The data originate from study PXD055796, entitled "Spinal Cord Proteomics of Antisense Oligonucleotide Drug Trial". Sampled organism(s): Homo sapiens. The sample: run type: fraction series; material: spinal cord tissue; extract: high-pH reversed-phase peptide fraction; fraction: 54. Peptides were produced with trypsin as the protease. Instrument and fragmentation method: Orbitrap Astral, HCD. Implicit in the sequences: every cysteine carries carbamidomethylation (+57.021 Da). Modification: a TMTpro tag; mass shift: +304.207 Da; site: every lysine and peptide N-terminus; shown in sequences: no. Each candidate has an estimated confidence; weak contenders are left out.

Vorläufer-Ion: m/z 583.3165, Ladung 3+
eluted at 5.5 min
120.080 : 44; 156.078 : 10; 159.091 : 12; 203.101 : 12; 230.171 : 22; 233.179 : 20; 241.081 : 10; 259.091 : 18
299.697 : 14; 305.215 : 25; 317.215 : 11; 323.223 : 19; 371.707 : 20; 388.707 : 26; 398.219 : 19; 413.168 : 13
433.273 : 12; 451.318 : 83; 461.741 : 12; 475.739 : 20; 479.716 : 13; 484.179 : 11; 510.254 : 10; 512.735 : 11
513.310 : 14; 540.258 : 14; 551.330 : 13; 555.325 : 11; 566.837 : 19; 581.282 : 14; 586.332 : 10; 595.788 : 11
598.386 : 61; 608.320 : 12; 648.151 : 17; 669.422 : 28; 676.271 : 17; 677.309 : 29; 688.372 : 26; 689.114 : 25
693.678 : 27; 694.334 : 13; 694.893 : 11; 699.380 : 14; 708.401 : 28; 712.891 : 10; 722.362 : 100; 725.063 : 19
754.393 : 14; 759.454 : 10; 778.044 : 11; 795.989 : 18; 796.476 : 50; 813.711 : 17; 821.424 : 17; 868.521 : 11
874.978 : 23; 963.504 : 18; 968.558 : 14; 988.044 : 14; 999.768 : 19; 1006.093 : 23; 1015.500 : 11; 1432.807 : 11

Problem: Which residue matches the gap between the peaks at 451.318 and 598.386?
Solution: Measured gap 147.068 versus residue mass 147.068: a match to phenylalanine (F).

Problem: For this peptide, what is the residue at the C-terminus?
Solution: Lysine, K.

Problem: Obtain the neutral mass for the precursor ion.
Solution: That works out to 1746.928 Da: (m/z − 1.00728) × 3.

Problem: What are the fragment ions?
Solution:
451.318 → y(1)
598.386 → y(2)
299.697 → y(2)^2
669.422 → y(3)
608.320 → b(3)
722.362 → b(4)
821.424 → b(5)
120.080 → imm F
305.215 → intact tag

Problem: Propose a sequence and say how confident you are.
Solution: {"DSTNVEEAFK": "almost certain"}

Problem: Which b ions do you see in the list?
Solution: b3, b4 and b5.

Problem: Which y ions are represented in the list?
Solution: y1, y2 and y3.